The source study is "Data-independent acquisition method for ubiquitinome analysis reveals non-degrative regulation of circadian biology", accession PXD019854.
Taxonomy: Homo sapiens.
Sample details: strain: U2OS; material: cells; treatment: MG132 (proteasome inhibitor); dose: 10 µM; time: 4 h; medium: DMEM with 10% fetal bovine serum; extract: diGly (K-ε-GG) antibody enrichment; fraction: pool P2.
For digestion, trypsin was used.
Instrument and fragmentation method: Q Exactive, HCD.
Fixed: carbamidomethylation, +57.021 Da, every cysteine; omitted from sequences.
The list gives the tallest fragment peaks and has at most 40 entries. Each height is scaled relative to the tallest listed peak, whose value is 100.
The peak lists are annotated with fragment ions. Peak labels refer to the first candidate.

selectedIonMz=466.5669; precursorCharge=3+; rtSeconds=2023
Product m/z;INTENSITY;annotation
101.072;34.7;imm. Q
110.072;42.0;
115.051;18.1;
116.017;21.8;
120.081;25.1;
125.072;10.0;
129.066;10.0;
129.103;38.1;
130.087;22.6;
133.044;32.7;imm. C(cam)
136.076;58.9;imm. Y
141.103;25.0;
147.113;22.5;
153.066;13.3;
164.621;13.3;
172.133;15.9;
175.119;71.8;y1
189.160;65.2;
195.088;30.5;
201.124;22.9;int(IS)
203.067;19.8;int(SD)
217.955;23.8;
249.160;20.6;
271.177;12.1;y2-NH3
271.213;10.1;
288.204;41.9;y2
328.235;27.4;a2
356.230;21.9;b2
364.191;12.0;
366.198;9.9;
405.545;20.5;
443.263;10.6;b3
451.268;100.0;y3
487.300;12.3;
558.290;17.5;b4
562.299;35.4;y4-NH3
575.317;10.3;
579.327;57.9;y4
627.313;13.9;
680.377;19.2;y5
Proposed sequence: K[GG]ISDCTQYLR [firm, 99%]
Calculated mass: 1396.6769 Da
Precursor mass error: +1.4 ppm
Share of listed intensity explained: 54%
Cleavages seen: 8 of 9
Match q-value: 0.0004
Protein match: WD repeat-containing protein 19 (WDR19, Q8NEZ3)
Position in protein: 1328-1337
Taxon: Homo sapiens
Measured neutral mass: 1396.679 Da